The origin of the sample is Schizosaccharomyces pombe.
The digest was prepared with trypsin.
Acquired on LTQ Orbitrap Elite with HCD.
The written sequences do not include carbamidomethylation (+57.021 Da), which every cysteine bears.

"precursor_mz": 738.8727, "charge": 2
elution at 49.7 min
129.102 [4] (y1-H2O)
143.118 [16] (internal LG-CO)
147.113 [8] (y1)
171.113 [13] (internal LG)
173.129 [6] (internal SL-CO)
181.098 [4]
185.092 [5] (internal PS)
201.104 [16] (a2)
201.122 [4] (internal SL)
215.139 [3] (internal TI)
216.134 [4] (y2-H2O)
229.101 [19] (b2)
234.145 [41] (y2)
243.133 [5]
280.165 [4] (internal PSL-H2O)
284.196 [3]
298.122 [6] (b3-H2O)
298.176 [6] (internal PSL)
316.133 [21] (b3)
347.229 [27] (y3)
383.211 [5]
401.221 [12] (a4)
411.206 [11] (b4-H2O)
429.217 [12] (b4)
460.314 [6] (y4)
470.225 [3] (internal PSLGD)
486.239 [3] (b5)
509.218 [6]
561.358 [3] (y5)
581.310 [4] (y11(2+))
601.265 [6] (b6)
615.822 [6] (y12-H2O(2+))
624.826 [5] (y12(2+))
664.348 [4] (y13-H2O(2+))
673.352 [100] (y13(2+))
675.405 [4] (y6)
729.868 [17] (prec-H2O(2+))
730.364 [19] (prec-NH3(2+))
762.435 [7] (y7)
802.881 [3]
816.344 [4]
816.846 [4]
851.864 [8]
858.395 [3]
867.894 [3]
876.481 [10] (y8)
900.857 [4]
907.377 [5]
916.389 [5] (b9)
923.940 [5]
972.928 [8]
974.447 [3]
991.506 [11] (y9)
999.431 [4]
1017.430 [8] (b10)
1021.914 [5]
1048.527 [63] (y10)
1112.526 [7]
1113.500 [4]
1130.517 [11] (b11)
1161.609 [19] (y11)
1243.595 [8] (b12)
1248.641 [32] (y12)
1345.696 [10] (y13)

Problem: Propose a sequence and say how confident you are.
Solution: MPSLGDNSNTIISK - 0.99

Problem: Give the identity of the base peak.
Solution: m/z 673.352 is y13(2+): the last 13 residues (PSLGDNSNTIISK), charge 2+.

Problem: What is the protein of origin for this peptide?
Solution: Pre-mRNA-splicing factor cwf24 (cwf24, Q9P6R8), residues 365 to 378.

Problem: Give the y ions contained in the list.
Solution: y1, y2, y3, y4, y5, y6, y7, y8, y9, y10, y11, y12 and y13.